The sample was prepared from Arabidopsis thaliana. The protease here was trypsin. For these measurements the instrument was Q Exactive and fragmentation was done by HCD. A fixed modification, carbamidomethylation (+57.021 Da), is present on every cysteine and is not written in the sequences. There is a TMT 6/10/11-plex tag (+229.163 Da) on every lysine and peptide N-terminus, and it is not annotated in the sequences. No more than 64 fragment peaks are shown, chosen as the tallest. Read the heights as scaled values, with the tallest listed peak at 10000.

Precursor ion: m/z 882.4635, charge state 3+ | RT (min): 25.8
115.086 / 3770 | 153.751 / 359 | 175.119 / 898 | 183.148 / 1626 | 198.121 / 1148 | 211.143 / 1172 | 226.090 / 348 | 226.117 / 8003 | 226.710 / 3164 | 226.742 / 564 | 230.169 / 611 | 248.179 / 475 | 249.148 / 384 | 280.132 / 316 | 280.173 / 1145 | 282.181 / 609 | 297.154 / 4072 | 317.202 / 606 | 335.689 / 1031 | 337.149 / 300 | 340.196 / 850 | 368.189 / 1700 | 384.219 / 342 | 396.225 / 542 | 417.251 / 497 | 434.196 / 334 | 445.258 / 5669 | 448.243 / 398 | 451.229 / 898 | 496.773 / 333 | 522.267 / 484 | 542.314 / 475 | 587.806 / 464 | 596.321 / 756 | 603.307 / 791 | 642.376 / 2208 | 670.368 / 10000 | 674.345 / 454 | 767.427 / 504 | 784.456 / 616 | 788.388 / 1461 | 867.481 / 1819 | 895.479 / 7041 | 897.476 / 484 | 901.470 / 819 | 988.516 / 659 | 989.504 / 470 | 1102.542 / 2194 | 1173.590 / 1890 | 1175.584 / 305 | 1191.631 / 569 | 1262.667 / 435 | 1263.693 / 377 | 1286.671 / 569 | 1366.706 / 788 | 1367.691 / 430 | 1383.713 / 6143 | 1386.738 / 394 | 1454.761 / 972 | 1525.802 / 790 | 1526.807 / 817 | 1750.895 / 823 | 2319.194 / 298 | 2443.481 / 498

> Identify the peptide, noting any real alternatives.
SQPQPQPQAAPLANSLNAGELER [very high]

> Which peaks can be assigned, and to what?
{"175.119": "y(1)", "417.251": "y(3)", "603.307": "y(5)", "674.345": "y(6)", "788.388": "y(7)", "901.470": "y(8)", "988.516": "y(9)", "1102.542": "y(10)", "1173.590": "y(11)", "1286.671": "y(12)", "1383.713": "y(13)", "1454.761": "y(14)", "1525.802": "y(15)", "1750.895": "y(17)", "317.202": "b(1)", "445.258": "b(2)", "542.314": "b(3)", "670.368": "b(4)", "767.427": "b(5)", "895.479": "b(6)", "1191.631": "b(9)", "1262.667": "b(10)", "1366.706": "y(13)-17", "1526.807": "b(13)-17", "642.376": "a(4)", "867.481": "a(6)", "183.148": "PL-28 internal", "198.121": "QP-28 internal", "211.143": "PL internal", "226.117": "QP internal", "282.181": "APL internal", "297.154": "PQA internal", "368.189": "PQAA internal", "396.225": "PLAN internal", "451.229": "QPQP internal", "522.267": "PQPQA internal", "230.169": "tag ion", "989.504": "y(9) iso1", "1367.691": "y(13)-17 iso1"}

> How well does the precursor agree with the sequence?
The deviation from the calculated m/z of 882.4663 is -3.2 ppm.